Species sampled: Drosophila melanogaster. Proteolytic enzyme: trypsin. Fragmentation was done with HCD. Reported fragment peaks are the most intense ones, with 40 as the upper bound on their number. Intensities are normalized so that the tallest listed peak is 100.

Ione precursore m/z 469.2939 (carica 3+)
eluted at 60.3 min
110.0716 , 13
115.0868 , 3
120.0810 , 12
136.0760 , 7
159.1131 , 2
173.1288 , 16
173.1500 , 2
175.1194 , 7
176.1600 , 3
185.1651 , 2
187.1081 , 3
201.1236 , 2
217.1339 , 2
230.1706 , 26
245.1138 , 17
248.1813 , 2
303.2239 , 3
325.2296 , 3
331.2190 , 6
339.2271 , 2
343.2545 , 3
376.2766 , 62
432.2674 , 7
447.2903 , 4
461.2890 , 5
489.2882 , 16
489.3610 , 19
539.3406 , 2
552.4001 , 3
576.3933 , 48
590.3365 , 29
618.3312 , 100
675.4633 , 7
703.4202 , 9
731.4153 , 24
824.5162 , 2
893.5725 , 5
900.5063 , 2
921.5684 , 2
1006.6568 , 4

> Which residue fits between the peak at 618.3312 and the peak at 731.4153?
Taking the difference yields 113.0841, in agreement with leucine or isoleucine (L/I), residue mass 113.0841.

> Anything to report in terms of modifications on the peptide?
Yes, the following: a TMT 6/10/11-plex tag on the N-terminus and a TMT 6/10/11-plex tag on K9.

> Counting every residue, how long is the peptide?
9 residues.

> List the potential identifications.
[TMT6plex]-TTGEIVSIK[TMT6plex], probability 99%

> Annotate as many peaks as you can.
int. VS-CO at 159.1131, int. SI-CO at 173.1288, int. VS at 187.1081, int. SI at 201.1236, intact tag at 230.1706, a1 at 303.2239, b1 at 331.2190, y1 at 376.2766, b2 at 432.2674, a3 at 461.2890, b3 at 489.2882, y2 at 489.3610, y3 at 576.3933, a4 at 590.3365, b4 at 618.3312, y4 at 675.4633, a5 at 703.4202, b5 at 731.4153

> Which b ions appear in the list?
b1, b2, b3, b4 and b5.